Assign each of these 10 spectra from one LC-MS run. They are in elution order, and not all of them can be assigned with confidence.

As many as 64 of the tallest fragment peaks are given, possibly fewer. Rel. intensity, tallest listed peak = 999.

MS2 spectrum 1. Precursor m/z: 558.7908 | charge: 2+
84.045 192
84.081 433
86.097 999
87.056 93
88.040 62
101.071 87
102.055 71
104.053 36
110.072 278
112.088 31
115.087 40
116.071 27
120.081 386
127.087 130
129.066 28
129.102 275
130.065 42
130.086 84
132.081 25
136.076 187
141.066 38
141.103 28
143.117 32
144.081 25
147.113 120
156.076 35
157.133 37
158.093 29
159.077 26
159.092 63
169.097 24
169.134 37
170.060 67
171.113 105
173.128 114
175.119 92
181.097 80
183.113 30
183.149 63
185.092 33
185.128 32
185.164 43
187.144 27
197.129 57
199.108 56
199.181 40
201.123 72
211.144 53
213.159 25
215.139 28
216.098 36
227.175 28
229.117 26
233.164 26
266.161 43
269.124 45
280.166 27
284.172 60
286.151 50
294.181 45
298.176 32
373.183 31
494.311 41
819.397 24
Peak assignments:
y1 +K	147.113
y2 +F	294.181
y6	819.397
b2 +PT	199.108
b3 +V	298.176
y1-H2O	129.102
y1-NH3	130.086
b2-H2O	181.097
b3-H2O	280.166
a2	171.113
immonium K-NH3	84.081
immonium N	87.056
immonium F	120.081
immonium Y	136.076
Potential peptides:
- PTVYTNFFK | possible, 45%

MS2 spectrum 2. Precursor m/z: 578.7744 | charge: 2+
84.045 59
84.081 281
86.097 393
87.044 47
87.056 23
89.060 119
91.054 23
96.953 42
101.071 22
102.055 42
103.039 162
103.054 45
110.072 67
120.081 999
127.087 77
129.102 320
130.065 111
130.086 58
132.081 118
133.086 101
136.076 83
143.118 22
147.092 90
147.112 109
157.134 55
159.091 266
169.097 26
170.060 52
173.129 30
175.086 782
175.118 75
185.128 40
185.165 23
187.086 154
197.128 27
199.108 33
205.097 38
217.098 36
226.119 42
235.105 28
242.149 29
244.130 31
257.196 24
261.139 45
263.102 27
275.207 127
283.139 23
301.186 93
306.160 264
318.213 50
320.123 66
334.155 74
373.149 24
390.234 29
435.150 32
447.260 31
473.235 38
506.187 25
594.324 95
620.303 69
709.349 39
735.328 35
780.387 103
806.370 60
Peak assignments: none
Potential peptides: not identified

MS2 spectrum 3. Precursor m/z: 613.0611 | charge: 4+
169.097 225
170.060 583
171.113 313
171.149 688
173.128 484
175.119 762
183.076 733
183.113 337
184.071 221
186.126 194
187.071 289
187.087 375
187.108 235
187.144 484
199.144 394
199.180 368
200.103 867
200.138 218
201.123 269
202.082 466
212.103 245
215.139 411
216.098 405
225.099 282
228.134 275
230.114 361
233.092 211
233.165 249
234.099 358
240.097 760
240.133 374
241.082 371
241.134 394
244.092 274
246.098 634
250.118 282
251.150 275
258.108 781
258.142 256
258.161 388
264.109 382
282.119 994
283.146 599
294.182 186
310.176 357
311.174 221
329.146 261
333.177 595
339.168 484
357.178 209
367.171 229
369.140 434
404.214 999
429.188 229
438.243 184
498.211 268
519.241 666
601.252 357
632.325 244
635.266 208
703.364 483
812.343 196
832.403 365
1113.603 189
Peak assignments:
y3 +GEK	333.177
y4 +A	404.214
y5 +D	519.241
y6 +I	632.325
y7 +A	703.364
y8 +E	832.403
b2 +AQ	200.103
b3 +E	329.146
y2-H2O	258.142
b2-NH3	183.076
int. AGT-H2O	212.103
int. VAG	228.134
int. AGT	230.114
int. AGE-H2O	240.097
int. DAG	244.092
int. AGE	258.108
int. EQV-H2O	339.168
int. EQV	357.178
Potential peptides:
- AQEQVVAGTMHHLTIEAIDAGEK at M+1 | probable, 90%
Explained intensity: 35%

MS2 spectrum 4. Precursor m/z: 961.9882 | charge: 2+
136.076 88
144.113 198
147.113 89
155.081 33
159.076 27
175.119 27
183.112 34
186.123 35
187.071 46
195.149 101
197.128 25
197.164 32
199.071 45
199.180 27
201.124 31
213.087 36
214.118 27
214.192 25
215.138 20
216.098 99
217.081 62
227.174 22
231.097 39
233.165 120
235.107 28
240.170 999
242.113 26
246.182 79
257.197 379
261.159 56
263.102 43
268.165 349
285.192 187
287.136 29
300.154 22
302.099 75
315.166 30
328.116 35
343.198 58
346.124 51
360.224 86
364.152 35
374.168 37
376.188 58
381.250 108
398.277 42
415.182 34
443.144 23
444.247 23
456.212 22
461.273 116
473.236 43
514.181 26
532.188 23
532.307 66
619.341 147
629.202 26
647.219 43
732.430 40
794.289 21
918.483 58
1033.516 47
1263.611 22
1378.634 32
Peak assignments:
y1 +K	147.113
y2 +V	246.182
y3 +N	360.224
y4 +T	461.273
y5 +A	532.307
y6 +S	619.341
y7 +I	732.430
y9 +GE	918.483
y10 +D	1033.516
y12 +TE	1263.611
y13 +D	1378.634
b2 +K(carb)I	285.192
b3 +L	398.277
y3-NH3	343.198
y4-NH3	444.247
b2-NH3	268.165
b3-NH3	381.250
a1	144.113
a2	257.197
int. SA	159.076
int. IS-H2O	183.112
int. NV-CO	186.123
int. GE	187.071
int. DT-H2O	199.071
int. IL-CO	199.180
int. IS	201.124
int. TE-H2O	213.087
int. NV	214.118
int. TN	216.098
int. DT	217.081
int. IL	227.174
int. TE	231.097
int. LF-CO	233.165
int. FD-CO	235.107
int. LF	261.159
int. FD	263.102
int. ATN	287.136
int. GEI	300.154
int. EDG	302.099
int. TNV	315.166
int. DTE-H2O	328.116
int. DTE	346.124
int. FDT	364.152
int. SATN	374.168
int. LFD	376.188
int. DGEI	415.182
Potential peptides:
- K(carb)ILFDTEDGEISATNVK | likely, 80%
- (carb)-KILFDTEDGEISATNVK | unlikely, 10%
Localization is not certain.

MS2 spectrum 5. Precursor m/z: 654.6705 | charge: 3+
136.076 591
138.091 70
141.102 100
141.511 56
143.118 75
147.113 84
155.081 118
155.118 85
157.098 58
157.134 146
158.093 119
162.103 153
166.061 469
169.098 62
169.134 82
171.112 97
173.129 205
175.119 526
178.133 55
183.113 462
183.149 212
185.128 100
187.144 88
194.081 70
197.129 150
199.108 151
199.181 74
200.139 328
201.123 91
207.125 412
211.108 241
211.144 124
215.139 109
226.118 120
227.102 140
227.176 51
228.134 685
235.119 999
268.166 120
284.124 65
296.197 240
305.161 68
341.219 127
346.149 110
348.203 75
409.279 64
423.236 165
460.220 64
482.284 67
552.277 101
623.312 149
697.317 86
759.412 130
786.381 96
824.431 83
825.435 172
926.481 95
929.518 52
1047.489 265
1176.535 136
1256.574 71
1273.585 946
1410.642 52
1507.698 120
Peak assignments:
y1 +R	175.119
y3 +TF	423.236
y4 +E	552.277
y5 +A	623.312
y6 +Y	786.381
y9 +GGF	1047.489
y10 +E	1176.535
y11 +P	1273.585
y12 +H	1410.642
y13 +P	1507.698
b2 +LN	228.134
b3 +L	341.219
y1-NH3	158.093
y2-NH3	305.161
y12-NH3++	697.317
b2-NH3	211.108
a2	200.139
int. LP-CO	183.149
int. PE-CO	199.108
int. LL-CO	199.181
int. PH-CO	207.125
int. LP	211.144
int. PE	227.102
int. LL	227.176
int. PH	235.119
int. PEG	284.124
int. LPH	348.203
immonium Y	136.076
Potential peptides:
- LNLLPHPEGGFYAETFR at M+1 | confident, 99%
Explained intensity: 62%

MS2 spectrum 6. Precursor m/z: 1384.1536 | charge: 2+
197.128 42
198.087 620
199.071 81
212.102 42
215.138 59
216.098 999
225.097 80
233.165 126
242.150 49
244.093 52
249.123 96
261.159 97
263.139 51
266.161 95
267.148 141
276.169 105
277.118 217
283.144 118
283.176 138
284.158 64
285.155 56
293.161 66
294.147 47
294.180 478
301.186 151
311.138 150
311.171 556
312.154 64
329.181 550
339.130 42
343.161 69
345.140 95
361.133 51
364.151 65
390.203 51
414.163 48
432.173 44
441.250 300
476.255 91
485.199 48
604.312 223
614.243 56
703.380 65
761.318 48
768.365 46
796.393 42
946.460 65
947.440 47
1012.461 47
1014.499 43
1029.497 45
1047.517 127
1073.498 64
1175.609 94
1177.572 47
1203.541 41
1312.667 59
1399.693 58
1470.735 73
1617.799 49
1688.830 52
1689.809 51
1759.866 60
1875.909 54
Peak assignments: none
Potential peptides: not identified

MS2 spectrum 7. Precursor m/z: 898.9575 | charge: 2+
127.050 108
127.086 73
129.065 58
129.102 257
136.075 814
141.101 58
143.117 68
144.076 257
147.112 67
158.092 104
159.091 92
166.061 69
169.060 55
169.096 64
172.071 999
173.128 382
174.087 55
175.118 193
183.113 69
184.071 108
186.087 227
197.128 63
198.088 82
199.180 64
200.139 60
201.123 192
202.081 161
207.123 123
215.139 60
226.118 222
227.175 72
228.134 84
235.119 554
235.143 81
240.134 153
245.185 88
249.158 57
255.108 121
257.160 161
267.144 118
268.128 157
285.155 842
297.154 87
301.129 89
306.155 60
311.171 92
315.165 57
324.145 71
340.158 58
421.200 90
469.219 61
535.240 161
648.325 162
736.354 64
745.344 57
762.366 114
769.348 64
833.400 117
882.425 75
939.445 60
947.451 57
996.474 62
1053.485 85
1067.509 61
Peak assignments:
y2 +LL	245.185
b2 +NG	172.071
b3 +I	285.155
b8	939.445
b9 +N	1053.485
b15++	833.400
y2-H2O	227.175
b3-H2O	267.144
b3-NH3	268.128
a2	144.076
a3	257.160
int. AP-CO	141.101
int. NA-CO	158.092
int. AP	169.096
int. SL-CO	173.128
int. NS-CO	174.087
int. SL-H2O	183.113
int. NS-H2O	184.071
int. NA	186.087
int. NI-CO	200.139
int. SL	201.123
int. NS	202.081
int. PH-CO	207.123
int. NI	228.134
int. PH	235.119
int. NSL-H2O	297.154
int. WN	301.129
int. APH	306.155
int. NSL	315.165
int. HW	324.145
int. PHW	421.200
int. YAPH	469.219
int. PHWN	535.240
int. PHWNI	648.325
int. PHWNIN	762.366
immonium Y	136.075
immonium W	159.091
Potential peptides:
- NGIYAPHWNINANSLL | possible, 60%

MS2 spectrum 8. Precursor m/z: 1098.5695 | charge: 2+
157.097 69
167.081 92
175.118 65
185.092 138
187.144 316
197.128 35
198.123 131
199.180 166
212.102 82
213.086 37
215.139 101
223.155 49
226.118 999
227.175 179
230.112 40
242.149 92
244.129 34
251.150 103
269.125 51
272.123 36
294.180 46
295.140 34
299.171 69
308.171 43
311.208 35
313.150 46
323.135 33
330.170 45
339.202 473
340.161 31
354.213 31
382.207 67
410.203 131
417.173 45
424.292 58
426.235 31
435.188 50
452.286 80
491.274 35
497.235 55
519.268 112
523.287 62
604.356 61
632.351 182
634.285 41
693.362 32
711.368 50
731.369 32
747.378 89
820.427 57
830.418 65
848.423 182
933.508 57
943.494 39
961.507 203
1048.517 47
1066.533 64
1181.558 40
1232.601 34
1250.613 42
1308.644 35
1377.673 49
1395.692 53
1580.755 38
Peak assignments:
b2 +TI	215.139
b3 +D	330.170
b7	711.368
b8 +H	848.423
b9 +L	961.507
b12 +PSY	1308.644
b13 +S	1395.692
b2-H2O	197.128
b7-H2O	693.362
b8-H2O	830.418
b9-H2O	943.494
b13-H2O	1377.673
a2	187.144
a8	820.427
int. PNG	269.125
int. SPS	272.123
int. SPQ-H2O	295.140
int. GLH	308.171
int. SPQ	313.150
int. PQL	339.202
int. PNGL	382.207
int. PSPQ	410.203
int. SPQL	426.235
int. PSYS	435.188
int. PQLI	452.286
int. PNGLH	519.268
int. PSPQL	523.287
int. PNGLHL	632.351
Potential peptides:
- TIDPNGLHLPSYSPSPQLIF | probable, 90%
Explained intensity: 45%

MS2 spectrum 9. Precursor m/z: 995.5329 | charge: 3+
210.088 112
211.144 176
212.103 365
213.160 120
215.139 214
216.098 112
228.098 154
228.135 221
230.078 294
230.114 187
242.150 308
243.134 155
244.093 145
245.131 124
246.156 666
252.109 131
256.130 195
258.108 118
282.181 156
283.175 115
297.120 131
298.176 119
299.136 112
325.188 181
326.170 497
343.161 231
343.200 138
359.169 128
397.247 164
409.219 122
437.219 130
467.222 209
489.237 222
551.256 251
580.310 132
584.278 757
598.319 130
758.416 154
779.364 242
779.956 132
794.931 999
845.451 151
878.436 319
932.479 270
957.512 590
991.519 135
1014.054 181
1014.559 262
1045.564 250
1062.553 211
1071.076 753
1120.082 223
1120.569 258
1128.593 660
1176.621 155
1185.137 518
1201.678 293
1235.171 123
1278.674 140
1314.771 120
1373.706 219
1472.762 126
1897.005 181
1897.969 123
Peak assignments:
y2 +AR	246.156
y4 +NE	489.237
y14++	794.931
y17++ +PLD	957.512
y18++ +L	1014.054
y19++ +N	1071.076
y20++ +N(deam)	1128.593
y21++ +I	1185.137
b3 +LAG	242.150
b4 +T	343.200
y12-NH3	1373.706
y13-NH3	1472.762
y17-NH3	1897.005
y19-NH3++	1062.553
y20-NH3++	1120.082
y21-NH3++	1176.621
b4-H2O	325.188
b7-H2O	598.319
int. LP	211.144
int. AGT-H2O	212.103
int. VI	213.160
int. NE-CO	216.098
int. NL	228.135
int. N(deam)N	230.078
int. AGT	230.114
int. NE	244.093
int. PLD	326.170
int. IN(deam)N	343.161
y18++ isotope	1014.559
Potential peptides:
- LAGTSSVIN(deam)NLPLDVVAATFNLQRNEAR | probable, 85%
Explained intensity: 58%

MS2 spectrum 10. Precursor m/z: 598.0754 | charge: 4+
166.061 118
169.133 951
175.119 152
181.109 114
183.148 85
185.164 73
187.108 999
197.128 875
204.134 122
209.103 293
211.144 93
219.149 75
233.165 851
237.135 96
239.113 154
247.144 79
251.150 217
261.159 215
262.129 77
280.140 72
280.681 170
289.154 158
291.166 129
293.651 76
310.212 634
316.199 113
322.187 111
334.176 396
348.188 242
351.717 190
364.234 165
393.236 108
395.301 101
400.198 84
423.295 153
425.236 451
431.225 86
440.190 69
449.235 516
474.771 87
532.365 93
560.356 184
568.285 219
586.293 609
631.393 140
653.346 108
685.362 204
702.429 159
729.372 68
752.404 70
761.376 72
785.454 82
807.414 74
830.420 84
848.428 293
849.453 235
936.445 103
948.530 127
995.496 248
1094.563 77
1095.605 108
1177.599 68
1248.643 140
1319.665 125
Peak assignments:
y2 +GK	204.134
y3 +S	291.166
y4 +G	348.188
y5 +T	449.235
y6 +H	586.293
y6++	293.651
y7 +V	685.362
y8 +Y	848.428
y9 +F	995.496
y10 +V	1094.563
b2 +SV	187.108
b3 +F	334.176
y5-H2O	431.225
y6-H2O	568.285
y8-H2O	830.420
y11-CH4SO	1177.599
y12-CH4SO	1248.643
y13-CH4SO	1319.665
int. HAA	280.140
int. LPV	310.212
int. LHA	322.187
int. LLH	364.234
int. YVH	400.198
int. LPVL	423.295
int. PVLLH	560.356
int. PVLLHA	631.393
Potential peptides:
- SVFLPVLLHAAM(ox)VFYVHTGSGK | probable, 90%
- SVFLPVLLH(ox)AAMVFYVHTGSGK | unlikely, 5%
Localization is not certain.
Explained intensity: 46%

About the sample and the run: For digestion, trypsin was used. Fragmented by HCD.